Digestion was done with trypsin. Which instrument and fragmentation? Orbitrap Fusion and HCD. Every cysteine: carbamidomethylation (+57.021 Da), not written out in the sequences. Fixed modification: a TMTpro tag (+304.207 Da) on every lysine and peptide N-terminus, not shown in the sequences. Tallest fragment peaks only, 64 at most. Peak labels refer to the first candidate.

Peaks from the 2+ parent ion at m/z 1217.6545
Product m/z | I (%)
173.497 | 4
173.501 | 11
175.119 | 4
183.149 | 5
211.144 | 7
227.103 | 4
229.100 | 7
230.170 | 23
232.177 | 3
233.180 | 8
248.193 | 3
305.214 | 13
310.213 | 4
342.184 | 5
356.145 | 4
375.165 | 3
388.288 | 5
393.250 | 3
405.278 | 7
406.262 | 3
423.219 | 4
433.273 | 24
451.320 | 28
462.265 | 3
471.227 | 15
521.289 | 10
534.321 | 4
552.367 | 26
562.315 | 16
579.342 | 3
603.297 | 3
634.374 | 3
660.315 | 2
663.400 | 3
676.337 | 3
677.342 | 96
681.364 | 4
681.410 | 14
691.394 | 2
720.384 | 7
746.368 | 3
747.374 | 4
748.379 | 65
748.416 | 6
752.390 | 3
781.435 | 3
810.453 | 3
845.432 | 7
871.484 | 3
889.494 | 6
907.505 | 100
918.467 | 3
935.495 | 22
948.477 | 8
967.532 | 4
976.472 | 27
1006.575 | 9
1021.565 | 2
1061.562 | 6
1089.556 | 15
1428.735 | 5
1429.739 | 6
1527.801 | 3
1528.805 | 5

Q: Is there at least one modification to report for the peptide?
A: No, nothing to report.

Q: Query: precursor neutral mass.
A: That works out to 2433.294 Da: (m/z − 1.00728) × 2.

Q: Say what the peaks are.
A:
183.15,PL-CO internal
211.14,PL internal
227.10,EP internal
229.10,PM internal
305.21,cleaved tag
310.21,PLV internal
342.18,PMI internal
356.15,PEE internal
405.28,a1
433.27,b1
451.32,y1
471.23,PMIE internal
534.32,a2
552.37,y2
562.32,b2
660.32,b3-NH3
663.40,y3-H2O
677.34,b3
681.36,PMIEPL internal
681.41,y3
720.38,a4
748.38,b4
810.45,y4
845.43,b5
889.49,y5-H2O
907.51,y5
948.48,a6
976.47,b6
1006.58,y6
1061.56,a7
1089.56,b7
1428.74,b10
1429.74,b10 13C
1527.80,b11

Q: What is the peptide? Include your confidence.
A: QEDAPMIEPLVPEETK (0.99)

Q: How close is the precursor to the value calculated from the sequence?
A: The calculated m/z equals 1217.6552; accordingly, the error equals -0.6 ppm.

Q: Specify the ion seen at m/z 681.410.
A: The annotation at m/z 681.410 is y3, which stands for the last 3 residues (ETK), charge 1+.

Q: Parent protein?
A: Erythrocyte membrane protein band 4.1-like 3 (Epb41l3, A6KF70), residues 786 to 801 (other genes whose proteins hold it: 1).

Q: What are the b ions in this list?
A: b1, b2, b3, b4, b5, b6, b7, b10 and b11.